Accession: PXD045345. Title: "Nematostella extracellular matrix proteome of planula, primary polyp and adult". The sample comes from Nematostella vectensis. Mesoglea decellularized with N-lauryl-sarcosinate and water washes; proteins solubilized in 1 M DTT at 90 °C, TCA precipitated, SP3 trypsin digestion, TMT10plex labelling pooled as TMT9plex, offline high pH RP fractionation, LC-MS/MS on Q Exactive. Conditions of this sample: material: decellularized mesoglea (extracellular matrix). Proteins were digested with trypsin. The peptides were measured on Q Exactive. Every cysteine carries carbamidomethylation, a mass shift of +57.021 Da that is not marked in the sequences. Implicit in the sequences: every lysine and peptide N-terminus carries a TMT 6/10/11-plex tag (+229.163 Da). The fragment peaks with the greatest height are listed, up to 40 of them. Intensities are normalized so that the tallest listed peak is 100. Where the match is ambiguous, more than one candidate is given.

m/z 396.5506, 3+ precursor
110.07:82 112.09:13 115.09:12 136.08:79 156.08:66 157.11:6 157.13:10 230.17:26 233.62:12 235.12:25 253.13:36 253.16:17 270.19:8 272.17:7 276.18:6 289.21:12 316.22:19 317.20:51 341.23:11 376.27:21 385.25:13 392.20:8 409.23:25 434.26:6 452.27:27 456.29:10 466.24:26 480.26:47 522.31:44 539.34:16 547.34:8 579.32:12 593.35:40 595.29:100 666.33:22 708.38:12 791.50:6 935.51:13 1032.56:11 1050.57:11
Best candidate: SYIDGFTR - medium, 70%
Observed mass: 1186.630 Da
Peak identities: y5 at 595.29 | imm(Y) at 136.08 | b1 at 317.20 | b2 at 480.26 | b3 at 593.35 | a2 at 452.27 | cleaved tag at 230.17 | imm(R-NH3) at 112.09 | b4 at 708.38 | a1 at 289.21 | y1-H2O at 157.11